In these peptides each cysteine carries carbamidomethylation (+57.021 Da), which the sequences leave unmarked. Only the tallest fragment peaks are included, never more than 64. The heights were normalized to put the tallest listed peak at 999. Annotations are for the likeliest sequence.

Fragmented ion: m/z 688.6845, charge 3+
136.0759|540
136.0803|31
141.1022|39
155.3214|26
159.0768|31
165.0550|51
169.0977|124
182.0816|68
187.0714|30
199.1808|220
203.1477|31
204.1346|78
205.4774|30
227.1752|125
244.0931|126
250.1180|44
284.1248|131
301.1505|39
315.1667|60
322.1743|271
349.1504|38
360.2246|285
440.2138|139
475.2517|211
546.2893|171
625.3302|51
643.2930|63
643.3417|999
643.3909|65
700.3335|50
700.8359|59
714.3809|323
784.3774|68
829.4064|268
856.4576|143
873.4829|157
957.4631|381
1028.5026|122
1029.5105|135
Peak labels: 204.13: y2 +GK | 360.22: y3 +K(fo) | 475.25: y4 +D | 546.29: y5 +A | 643.34: y6 +P | 322.17: y6++ | 714.38: y7 +A | 829.41: y8 +D | 957.46: y10 +GA | 1028.50: y11 +A | 227.18: b2 +LL | 873.48: b8 | 625.33: y6-H2O | 856.46: b8-NH3 | 199.18: a2 | 141.10: int(AP-CO) | 159.08: int(AD-CO) | 169.10: int(AP) | 187.07: int(AD) | 244.09: int(GAD) | 284.12: int(DAP) | 315.17: int(LSN) | 349.15: int(ANY) | 440.21: int(PADK(fo)) | 136.08: imm(Y) | 1029.51: y11 isotope
Top candidate: LLSNLFANYAGADAPADK(fo)GK
Reliability: good, 90%
Modifications: formylation on K18
Formula: C92H142N24O30
Calculated monoisotopic mass: 2063.0324 Da
Explained intensity: 89%
Backbone bonds with an ion: 11 of 19
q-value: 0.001
From protein: Myosin-7 (Myh7, Q91Z83)
Position in protein: 616-635
Neutral mass: 2063.032 Da

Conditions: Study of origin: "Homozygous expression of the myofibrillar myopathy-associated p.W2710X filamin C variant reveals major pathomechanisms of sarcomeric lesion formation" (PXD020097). Sample: Mus musculus. Conditions of this sample: material: soleus muscle fiber sarcoplasm, laser-microdissected; extract: tryptic digest. Protein cleavage by trypsin. MS used: Q Exactive.